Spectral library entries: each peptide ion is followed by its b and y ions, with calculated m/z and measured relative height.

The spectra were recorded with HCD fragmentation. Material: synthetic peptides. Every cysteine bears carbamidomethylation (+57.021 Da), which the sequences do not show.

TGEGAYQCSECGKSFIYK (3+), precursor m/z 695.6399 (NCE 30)
147.1128=259 [y(1)]
159.0764=879 [b(2)]
288.1190=357 [b(3)]
310.1761=578 [y(2)]
345.1405=93 [b(4)]
416.1776=102 [b(5)]
423.2602=134 [y(3)]
501.7575=36 [y(8)^2]
570.3286=82 [y(4)]
609.7948=139 [y(10)^2]
657.3607=203 [y(5)]
689.8101=502 [y(11)^2]
753.8394=424 [y(12)^2]
785.4556=63 [y(6)]
835.3711=889 [y(13)^2]
842.4771=140 [y(7)]
870.8896=253 [y(14)^2]
899.4004=999 [y(15)^2]
963.9217=297 [y(16)^2]
992.4324=290 [y(17)^2]
1002.5077=195 [y(8)]
1131.5503=99 [y(9)]
1218.5823=190 [y(10)]
1378.6130=241 [y(11)]
1506.6715=56 [y(12)]

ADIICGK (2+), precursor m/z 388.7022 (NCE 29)
147.1128=112 [y(1)]
187.0713=231 [b(2)]
204.1343=253 [y(2)]
295.6702=36 [y(5)^2]
300.1554=48 [b(3)]
364.1649=999 [y(3)]
477.2490=739 [y(4)]
590.3331=383 [y(5)]
705.3600=242 [y(6)]

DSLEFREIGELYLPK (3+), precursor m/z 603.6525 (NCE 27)
147.1128=20 [y(1)]
203.0663=174 [b(2)]
244.1656=273 [y(2)]
316.1503=42 [b(3)]
317.2021=6 [y(5)^2]
357.2496=49 [y(3)]
374.6848=5 [b(6)^2]
410.2342=6 [y(7)^2]
439.2061=23 [b(7)^2]
445.1929=36 [b(4)]
466.7762=3 [y(8)^2]
495.7482=3 [b(8)^2]
520.3130=93 [y(4)]
531.2975=4 [y(9)^2]
588.7802=5 [b(10)^2]
609.3481=78 [y(10)^2]
633.3970=91 [y(5)]
682.8823=606 [y(11)^2]
747.4036=999 [y(12)^2]
762.4396=45 [y(6)]
803.9456=605 [y(13)^2]
819.4611=298 [y(7)]
847.4616=39 [y(14)^2]
877.4050=141 [b(7)]
932.5452=15 [y(8)]
990.4891=24 [b(8)]
1047.5105=15 [b(9)]
1061.5878=12 [y(9)]
1176.5531=29 [b(10)]
1289.6372=4 [b(11)]
1364.7573=21 [y(11)]
1452.7006=5 [b(12)]

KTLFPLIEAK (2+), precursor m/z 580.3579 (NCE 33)
147.1128=148 [y(1)]
218.1499=309 [y(2)]
230.1499=97 [b(2)]
294.1812=11 [b(5)^2]
335.7103=35 [y(6)^2]
343.2340=51 [b(3)]
347.1925=153 [y(3)]
407.2653=23 [b(7)^2]
409.2445=12 [y(7)^2]
460.2766=136 [y(4)]
490.3024=133 [b(4)]
573.3607=47 [y(5)]
587.3552=12 [b(5)]
670.4134=999 [y(6)]
700.4392=88 [b(6)]
813.5233=87 [b(7)]
817.4818=476 [y(7)]
930.5659=516 [y(8)]
942.5659=121 [b(8)]
1013.6030=128 [b(9)]
1031.6135=570 [y(9)]

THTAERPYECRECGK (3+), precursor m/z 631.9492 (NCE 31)
147.1128=9 [y(1)]
239.1139=367 [b(2)]
340.1616=36 [b(3)]
364.1649=15 [y(3)]
405.1733=11 [y(6)^2]
677.8032=30 [y(10)^2]
742.3245=27 [y(11)^2]
777.8430=195 [y(12)^2]
809.3393=15 [y(6)]
828.3669=999 [y(13)^2]
874.3674=12 [b(14)^2]
896.8963=22 [y(14)^2]
1085.5011=10 [b(9)]
1198.4979=27 [y(9)]

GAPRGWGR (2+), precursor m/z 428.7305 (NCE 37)
129.0659=196 [b(2)]
175.1190=999 [y(1)]
226.1186=109 [b(3)]
232.1404=82 [y(2)]
364.7012=136 [y(6)^2]
475.2412=241 [y(4)]
631.3423=164 [y(5)]
682.3420=66 [b(7)]